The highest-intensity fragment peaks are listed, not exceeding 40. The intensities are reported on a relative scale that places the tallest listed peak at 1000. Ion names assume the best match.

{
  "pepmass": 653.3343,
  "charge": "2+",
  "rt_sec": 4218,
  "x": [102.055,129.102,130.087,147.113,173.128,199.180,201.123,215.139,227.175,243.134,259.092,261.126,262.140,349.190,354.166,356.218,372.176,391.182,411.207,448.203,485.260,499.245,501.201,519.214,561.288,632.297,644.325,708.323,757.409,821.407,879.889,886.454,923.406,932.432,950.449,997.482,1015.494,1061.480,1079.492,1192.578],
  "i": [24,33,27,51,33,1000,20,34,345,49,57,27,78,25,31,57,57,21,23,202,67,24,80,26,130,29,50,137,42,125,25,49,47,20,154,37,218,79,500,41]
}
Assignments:
mz,ion
147.113,y1
262.140,y2
391.182,y3
448.203,y4
561.288,y5
708.323,y6
821.407,y7
411.207,y7++
950.449,y8
1079.492,y9
1192.578,y10
227.175,b2
356.218,b3
485.260,b4
129.102,y1-H2O
130.087,y1-NH3
757.409,y7-CH4SO
886.454,y8-CH4SO
932.432,y8-H2O
1015.494,y9-CH4SO
1061.480,y9-H2O
199.180,a2
644.325,prec-H2O++
215.139,internal IE-CO
243.134,internal IE
259.092,internal EE
261.126,internal IM(ox)
354.166,internal IEE-H2O
372.176,internal IEE
519.214,internal EEIM(ox)
102.055,immonium E
Candidates: {"LIEEIM(ox)IGEDK": "confident"}
PTMs: oxidation on M6
Chemical formula: C56H96N12O21S
Monoisotopic mass: 1304.6534 Da
Error: +0.5 ppm
Explained intensity: 92%
Bonds covered: 10 of 10
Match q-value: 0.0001
Source protein: T-complex protein 1 subunit beta (CCT2, Q940P8)
Protein positions: 343-353
Precursor neutral mass: 1304.654 Da

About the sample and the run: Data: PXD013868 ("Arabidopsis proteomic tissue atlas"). Organism: Arabidopsis thaliana. The proteins were cleaved with trypsin. These are HCD spectra acquired on Q Exactive HF.